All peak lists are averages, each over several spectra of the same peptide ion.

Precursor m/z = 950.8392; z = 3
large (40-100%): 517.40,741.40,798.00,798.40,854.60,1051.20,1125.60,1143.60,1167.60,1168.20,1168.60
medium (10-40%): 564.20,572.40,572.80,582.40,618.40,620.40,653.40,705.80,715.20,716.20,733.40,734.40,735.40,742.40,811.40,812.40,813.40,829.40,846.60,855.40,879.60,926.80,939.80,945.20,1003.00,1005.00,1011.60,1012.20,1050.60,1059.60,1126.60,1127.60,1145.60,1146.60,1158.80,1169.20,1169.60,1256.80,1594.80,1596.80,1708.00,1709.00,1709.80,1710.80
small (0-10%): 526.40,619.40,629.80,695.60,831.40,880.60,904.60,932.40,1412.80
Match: SLAGENSGLPSGAVAVAILPVTLDTPMNR (90%)
Modified residues: none; Calculated mass: 2849.4957 Da; Residues the ladder does not order: S1-L9, P10-V16, P20-T22, P26-R29
Fragment ions:
m/z 517.40: y4
m/z 572.40: b6 or y10++
m/z 618.40: y5
m/z 619.40: y5 M+1
m/z 705.80: b16++
m/z 733.40: y6
m/z 734.40: y6 M+1
m/z 741.40: b17++
m/z 798.00: b18++
m/z 811.40: b9-H2O
m/z 812.40: b9-NH3
m/z 813.40: b9-NH3 M+1
m/z 829.40: b9
m/z 846.60: y7 or y16-H2O++
m/z 854.60: b19++
m/z 945.20: p-H2O+++
m/z 1003.00: b22++
m/z 1011.60: y20++
m/z 1125.60: y10-H2O
m/z 1143.60: y10
m/z 1158.80: b25-H2O++
m/z 1167.60: b25++
m/z 1256.80: y11
m/z 1594.80: b18
m/z 1708.00: b19
m/z 1709.00: b19 M+1

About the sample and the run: The material is from Danio rerio. Fragmentation method: CID. Fragment masses are of low resolution, good to about 0.5 m/z.